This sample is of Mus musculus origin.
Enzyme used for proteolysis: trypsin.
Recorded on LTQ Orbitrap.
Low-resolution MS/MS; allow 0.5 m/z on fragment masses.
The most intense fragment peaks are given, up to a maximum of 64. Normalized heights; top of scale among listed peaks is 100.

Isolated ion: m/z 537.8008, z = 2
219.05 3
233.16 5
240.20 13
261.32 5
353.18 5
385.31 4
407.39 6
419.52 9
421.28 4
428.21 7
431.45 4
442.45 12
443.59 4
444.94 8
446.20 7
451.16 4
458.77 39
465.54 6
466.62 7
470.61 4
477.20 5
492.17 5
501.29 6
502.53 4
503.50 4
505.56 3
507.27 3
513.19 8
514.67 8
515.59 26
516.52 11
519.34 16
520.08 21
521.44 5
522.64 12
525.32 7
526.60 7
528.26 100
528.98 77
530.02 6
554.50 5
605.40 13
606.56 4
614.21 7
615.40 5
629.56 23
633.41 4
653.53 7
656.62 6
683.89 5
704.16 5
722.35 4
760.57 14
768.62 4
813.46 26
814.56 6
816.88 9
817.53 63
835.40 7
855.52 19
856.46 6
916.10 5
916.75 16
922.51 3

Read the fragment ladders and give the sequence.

Neutral mass 1073.587 Da (precursor m/z 537.8008, 2+).

y-ion ladder, read starting at the C-terminus, from H2O plus a proton (19.018):
y? 466.62: +447.60 = an unassigned stretch
y? 629.56: +162.94 = Y
y? 760.57: +131.01 = M
y? 817.53: +56.96 = G
y? 916.75: +99.22 = V
Remainder from the last y ion to MH+: 157.84 = a gap consistent with A + S, or G + T

With a proton (1.007) as the starting point, the b ladder from the N-terminus reads:
b? 446.20: +445.19 = an unassigned stretch
b? 722.35: +276.15 = a gap consistent with E + F, or E + M(+15.99), or L/I + Y
b? 835.40: +113.05 = L/I
b? 922.51: +87.11 = S
(MH+ - H2O) less the final b ion: 134.07 = an unassigned stretch

From b 722.35, y 466.62 and the neutral mass: 113.37 = L/I

These singly charged ions give only part of the sequence: [157.84]VGMYLLS[134.07]. Read L as L or I.

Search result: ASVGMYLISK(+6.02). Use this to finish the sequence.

AS weighs 158.069, for the gap of 157.84.
K(+6.02) weighs 134.115, for the gap of 134.07.
The peptide's calculated mass is 1073.589 Da.

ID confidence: 0.99
Peak assignments: y2 or b3-H2O = 240.20 | b5-H2O = 428.21 | b5 = 446.20 | y8²⁺ = 458.77 | y4 = 466.62 | prec-H2O²⁺ = 528.98 | y5 = 629.56 | b7 = 722.35 | y6 = 760.57 | y7 = 817.53 | b8 = 835.40 | y8 = 916.75 | b9 = 922.51